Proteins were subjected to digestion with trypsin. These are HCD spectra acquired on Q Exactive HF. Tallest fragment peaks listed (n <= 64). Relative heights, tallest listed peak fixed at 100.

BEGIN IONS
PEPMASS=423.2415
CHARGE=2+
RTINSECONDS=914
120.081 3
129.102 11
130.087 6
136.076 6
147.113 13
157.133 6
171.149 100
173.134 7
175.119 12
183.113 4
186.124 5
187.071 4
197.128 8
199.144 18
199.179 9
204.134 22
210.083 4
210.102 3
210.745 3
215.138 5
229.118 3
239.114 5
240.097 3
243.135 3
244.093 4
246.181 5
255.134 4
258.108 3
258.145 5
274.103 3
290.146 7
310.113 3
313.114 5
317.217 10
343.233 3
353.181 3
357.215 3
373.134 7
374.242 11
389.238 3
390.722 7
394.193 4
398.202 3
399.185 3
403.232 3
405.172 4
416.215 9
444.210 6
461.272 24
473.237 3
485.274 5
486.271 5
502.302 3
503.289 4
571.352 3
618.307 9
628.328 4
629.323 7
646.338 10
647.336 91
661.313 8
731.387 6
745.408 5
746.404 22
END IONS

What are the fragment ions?
147.113 (y1+ +K), 204.134 (y2+ +G), 317.217 (y3+ +L), 374.242 (y4+ +G), 461.272 (y5+ +S), 647.336 (y7+ +GE), 746.404 (y8+ +V), 199.144 (b2+ +VV), 129.102 (y1-H2O+), 130.087 (y1-NH3+), 186.124 (y2-H2O+), 357.215 (y4-NH3+), 629.323 (y7-H2O+), 171.149 (a2+), 187.071 (int. GE), 258.145 (int. SGL), 274.103 (int. GES)

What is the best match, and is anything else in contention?
VVGESGLGK
Certainty: almost certain, 99%

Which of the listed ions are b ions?
b2.

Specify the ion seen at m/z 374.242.
The m/z 374.242 peak is y4+, meaning the last 4 residues (GLGK), charge 1+.

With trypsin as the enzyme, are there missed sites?
None.